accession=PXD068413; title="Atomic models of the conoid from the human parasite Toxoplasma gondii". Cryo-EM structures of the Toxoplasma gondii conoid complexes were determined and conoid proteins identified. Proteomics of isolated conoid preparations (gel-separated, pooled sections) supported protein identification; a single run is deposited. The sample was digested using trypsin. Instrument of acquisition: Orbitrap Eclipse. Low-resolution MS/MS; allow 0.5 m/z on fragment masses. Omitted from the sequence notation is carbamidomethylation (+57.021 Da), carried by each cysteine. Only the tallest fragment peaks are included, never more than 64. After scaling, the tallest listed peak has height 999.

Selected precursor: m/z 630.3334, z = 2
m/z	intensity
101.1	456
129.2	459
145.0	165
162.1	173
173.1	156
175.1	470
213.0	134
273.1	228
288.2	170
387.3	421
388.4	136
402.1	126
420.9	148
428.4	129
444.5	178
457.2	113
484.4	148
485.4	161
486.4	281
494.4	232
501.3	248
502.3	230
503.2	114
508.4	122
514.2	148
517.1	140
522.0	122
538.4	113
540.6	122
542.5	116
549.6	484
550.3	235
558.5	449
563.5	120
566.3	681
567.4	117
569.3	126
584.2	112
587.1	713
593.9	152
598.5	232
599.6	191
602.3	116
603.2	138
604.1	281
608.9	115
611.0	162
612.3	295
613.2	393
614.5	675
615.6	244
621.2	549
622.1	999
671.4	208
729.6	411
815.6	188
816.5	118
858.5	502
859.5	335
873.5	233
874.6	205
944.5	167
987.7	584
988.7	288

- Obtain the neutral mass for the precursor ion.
  First m/z − 1.00728, then × 2: 1258.652 Da.

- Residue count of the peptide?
  Residues: 11.

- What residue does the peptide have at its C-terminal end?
  Arginine, i.e. R.

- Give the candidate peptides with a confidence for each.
  SGQEEDKVVLR (confidence 0.99)

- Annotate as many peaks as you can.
  145.0	b2
175.1	y1
273.1	b3
288.2	y2
387.3	y3
388.4	y3 isotope
402.1	b4
486.4	y4
494.4	y8 2+
514.2	b5-NH3
558.5	y9 2+
587.1	y10 2+
614.5	y5
615.6	y5 isotope
621.2	precursor-H2O 2+
729.6	y6
858.5	y7
859.5	y7 isotope
873.5	b8
987.7	y8
988.7	y8 isotope

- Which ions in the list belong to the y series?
  y1, y2, y3, y4, y5, y6, y7, y8, y9 and y10.

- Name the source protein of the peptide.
  Transcription elongation factor SPT4 (SPT4, A0A125YJM8), residues 40 to 50.